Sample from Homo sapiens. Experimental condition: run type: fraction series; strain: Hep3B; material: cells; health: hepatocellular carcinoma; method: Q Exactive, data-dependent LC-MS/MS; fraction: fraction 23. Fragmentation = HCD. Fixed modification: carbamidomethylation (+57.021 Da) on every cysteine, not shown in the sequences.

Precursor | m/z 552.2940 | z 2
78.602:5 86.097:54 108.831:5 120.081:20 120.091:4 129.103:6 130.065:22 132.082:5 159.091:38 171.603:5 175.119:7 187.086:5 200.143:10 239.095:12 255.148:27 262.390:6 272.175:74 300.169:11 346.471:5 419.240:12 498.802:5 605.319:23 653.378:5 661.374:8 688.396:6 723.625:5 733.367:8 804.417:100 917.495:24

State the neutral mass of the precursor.
1102.573 Da [(m/z − 1.00728) × 2].

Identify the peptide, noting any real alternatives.
  WLAQWFPR	0.99

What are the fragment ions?
175.119 y1+; 272.175 y2+; 419.240 y3+; 605.319 y4+; 733.367 y5+; 804.417 y6+; 917.495 y7+; 300.169 b2+; 255.148 y2-NH3+; 86.097 L/I immonium; 120.081 F immonium; 159.091 W immonium

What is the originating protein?
CDGSH iron-sulfur domain-containing protein 3, mitochondrial (CISD3, P0C7P0), residues 27 to 34.

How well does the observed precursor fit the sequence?
Theory gives m/z 552.2929; the error is then +2.0 ppm.

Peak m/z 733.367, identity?
What appears at m/z 733.367 is y5+, namely the last 5 residues (QWFPR), charge 1+.

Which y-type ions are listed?
y1, y2, y3, y4, y5, y6 and y7.